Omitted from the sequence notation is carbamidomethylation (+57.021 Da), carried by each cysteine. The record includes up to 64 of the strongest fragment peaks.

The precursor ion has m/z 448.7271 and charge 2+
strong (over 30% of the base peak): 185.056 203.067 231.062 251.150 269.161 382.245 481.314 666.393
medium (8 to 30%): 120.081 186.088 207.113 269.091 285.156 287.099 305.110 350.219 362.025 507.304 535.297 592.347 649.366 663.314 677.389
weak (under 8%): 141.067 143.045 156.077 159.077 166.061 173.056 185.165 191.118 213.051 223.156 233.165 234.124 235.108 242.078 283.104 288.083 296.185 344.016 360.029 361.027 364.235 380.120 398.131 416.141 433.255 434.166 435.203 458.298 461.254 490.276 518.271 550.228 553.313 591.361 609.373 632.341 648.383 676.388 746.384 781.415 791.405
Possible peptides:
1. DDGQVLHL - very strong
PTMs: none
Formula: C38H61N11O14
Theoretical neutral mass: 895.4399 Da
Precursor mass error: -0.3 ppm
Matched intensity: 59%
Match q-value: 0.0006
Precursor neutral mass: 895.440 Da
Order not fixed by the main ion series: H7-L8
Identified fragments: y2+ at 269.161, y3+ at 382.245, y4+ at 481.314, y5+ at 609.373, y6+ at 666.393, y7+ at 781.415, b2+ at 231.062, b3+ at 288.083, b4+ at 416.141, y2-H2O+ at 251.150, y3-H2O+ at 364.235, y5-NH3+ at 592.347, y6-NH3+ at 649.366, b2-H2O+ at 213.051, b4-H2O+ at 398.131, a2+ at 203.067, int(DG) at 173.056, int(GQ) at 186.088, int(GQV) at 285.156, int(VLH) at 350.219

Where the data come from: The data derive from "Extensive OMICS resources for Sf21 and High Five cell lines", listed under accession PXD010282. Organisms in this study: Spodoptera frugiperda and Trichoplusia ni. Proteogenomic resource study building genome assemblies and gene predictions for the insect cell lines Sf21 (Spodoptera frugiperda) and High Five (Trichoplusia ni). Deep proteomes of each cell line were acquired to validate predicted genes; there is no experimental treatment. Recorded for this sample: strain: High Five; material: cells; extract: tryptic peptides, high pH reversed-phase prefractionated; method: MaxQuant Andromeda peak list, HCD FTMS. The digesting enzyme was trypsin. Multiply charged fragments may be listed at their singly charged m/z, since the data were charge-deconvoluted.